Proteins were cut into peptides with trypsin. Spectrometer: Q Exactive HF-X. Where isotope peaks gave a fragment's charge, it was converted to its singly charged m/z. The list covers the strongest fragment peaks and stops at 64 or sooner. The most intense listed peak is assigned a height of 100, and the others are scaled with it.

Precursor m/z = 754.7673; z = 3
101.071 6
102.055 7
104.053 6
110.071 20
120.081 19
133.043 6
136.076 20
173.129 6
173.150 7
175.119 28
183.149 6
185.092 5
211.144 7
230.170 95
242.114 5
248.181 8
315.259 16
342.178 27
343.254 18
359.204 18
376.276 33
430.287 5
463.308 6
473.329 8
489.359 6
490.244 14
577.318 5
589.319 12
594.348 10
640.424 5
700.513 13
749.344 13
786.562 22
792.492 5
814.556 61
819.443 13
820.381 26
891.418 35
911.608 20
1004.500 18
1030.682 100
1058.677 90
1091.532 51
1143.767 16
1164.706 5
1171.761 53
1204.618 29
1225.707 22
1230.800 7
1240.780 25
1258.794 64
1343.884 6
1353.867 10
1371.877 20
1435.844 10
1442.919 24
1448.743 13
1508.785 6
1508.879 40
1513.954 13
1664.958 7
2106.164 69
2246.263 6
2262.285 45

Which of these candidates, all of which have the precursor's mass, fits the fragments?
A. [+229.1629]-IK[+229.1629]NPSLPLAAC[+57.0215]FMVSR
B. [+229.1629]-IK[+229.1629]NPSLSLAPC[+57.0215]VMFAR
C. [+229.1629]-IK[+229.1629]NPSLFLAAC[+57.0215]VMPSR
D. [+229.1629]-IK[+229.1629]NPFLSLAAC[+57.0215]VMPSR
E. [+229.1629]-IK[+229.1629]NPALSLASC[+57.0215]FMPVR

Candidate D, [+229.1629]-IK[+229.1629]NPFLSLAAC[+57.0215]VMPSR. The b and y ions that match come to 6 for A, 6 for B, 17 for C, 21 for D and 6 for E.

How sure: confident
Identified fragments: 104.053 [Imm-M] | 120.081 [Imm-F] | 133.043 [Imm-C(cam)] | 175.119 [y_1] | 185.092 [int PS] | 230.170 [cleaved tag] | 315.259 [a_1] | 342.178 [y_3-NH3] | 343.254 [b_1] | 359.204 [y_3] | 490.244 [y_4] | 589.319 [y_5] | 700.513 [b_2] | 749.344 [y_6] | 786.562 [a_3] | 814.556 [b_3] | 820.381 [y_7] | 891.418 [y_8] | 911.608 [b_4] | 1004.500 [y_9] | 1030.682 [a_5] | 1058.677 [b_5] | 1091.532 [y_10] | 1143.767 [a_6] | 1171.761 [b_6] | 1204.618 [y_11] | 1230.800 [a_7] | 1240.780 [b_7-H2O] | 1258.794 [b_7] | 1343.884 [a_8] | 1353.867 [b_8-H2O] | 1371.877 [b_8] | 1442.919 [b_9] | 1448.743 [y_13] | 1513.954 [b_10] | 2262.285 [precursor]